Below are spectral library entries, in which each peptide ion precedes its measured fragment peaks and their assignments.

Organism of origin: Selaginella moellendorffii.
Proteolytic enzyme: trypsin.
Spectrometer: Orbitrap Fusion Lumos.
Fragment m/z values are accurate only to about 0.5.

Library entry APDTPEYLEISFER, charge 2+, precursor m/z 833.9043
357.21   6% a4
538.31   15% y4
605.78   6%
609.55   11%
642.12   15% y10++
651.61   8% y5
658.45   6%
668.39   8%
671.12   6%
684.38   7%
692.52   16% y11++
702.77   8%
709.22   6%
710.72   6%
712.27   6%
713.48   7%
719.45   7%
720.58   6%
722.05   9%
734.02   8%
741.60   15%
744.39   11%
747.88   8%
752.24   7%
754.00   9%
768.09   8%
771.82   7%
773.80   7%
775.26   11%
777.08   15%
780.60   20% y6
781.75   9% y6 13C
784.85   9%
785.69   6%
789.38   8%
792.38   9%
794.72   13%
797.04   7%
798.69   43% y13++
799.67   7%
800.65   7%
801.68   11%
803.60   16%
804.58   16%
806.77   8%
809.85   6%
810.85   8%
813.73   11%
814.87   11%
815.85   56%
816.59   31%
817.75   27%
821.27   22%
822.27   19%
823.23   11%
824.81   57% parent-H2O++
825.62   25%
850.62   8%
879.92   6%
887.57   22% b8
893.81   20% y7
894.79   10% y7 13C
907.61   7%
921.18   6%
927.49   7%
930.87   6%
937.72   6%
939.24   8%
942.78   10%
960.78   10%
976.18   11%
986.13   9%
993.29   9%
999.33   10%
1001.89   7%
1003.66   6%
1010.03   8%
1020.47   8%
1022.52   7%
1040.64   9%
1056.71   18% y8
1057.73   10% y8 13C
1058.68   12%
1059.76   9%
1066.77   9%
1068.71   6%
1070.52   7%
1078.72   6%
1094.14   7%
1127.32   6%
1129.93   11%
1169.14   6%
1185.80   8% y9
1195.92   6%
1282.88   100% y10
1283.92   64% y10 13C
1383.91   8% y11
1384.94   6% y11 13C
1499.05   11% y12
1500.19   6% y12 13C
Assignment confidence: 99%

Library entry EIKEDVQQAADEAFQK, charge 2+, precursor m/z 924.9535
400.40   10%
597.49   10%
604.44   7% y5-H2O
615.44   7% b5
622.43   14% y5
623.50   7% y5 13C
696.60   7% b6-H2O
714.67   8%
717.28   7%
737.79   9%
747.76   9%
764.63   7%
784.11   8%
788.58   9%
792.90   9%
795.46   12%
799.29   8%
804.23   30%
808.57   8% y7
811.51   11%
824.77   20%
830.60   18%
831.33   7%
833.57   8%
834.85   15%
851.64   15%
852.57   11%
860.67   19% y15++
862.36   11%
867.44   7%
870.72   17%
872.38   11%
874.84   10%
875.62   8%
879.56   16% y8
880.18   11%
880.91   20%
883.27   9%
886.05   11%
887.10   11%
888.32   10%
889.41   10%
890.38   15%
891.35   29%
892.14   10%
892.98   18%
894.37   17%
895.17   15%
896.88   11%
898.29   35%
899.46   17%
900.25   12%
901.18   12%
902.70   24%
903.57   31%
904.79   19%
906.42   36%
907.37   62%
908.05   30%
908.78   12%
909.93   36%
911.02   14%
912.07   23%
913.20   26%
914.21   23%
915.99   100% parent-H2O++
916.75   35%
954.20   8%
965.86   16%
988.38   7%
990.74   13%
997.93   8%
1007.97   16%
1008.72   8%
1014.22   8%
1028.89   7%
1041.79   9%
1049.81   13%
1057.37   7%
1059.57   7%
1063.27   15%
1084.39   9%
1095.02   8%
1096.92   11%
1113.36   10%
1118.87   21%
1119.88   9%
1135.60   20% y10
1163.43   8%
1209.88   12%
1210.79   11%
1227.95   15%
1234.79   17% y11
1332.85   12%
1333.91   9%
1349.94   17%
1447.09   7%
1448.02   26%
1471.52   8%
1478.93   18%
Assignment confidence: 99%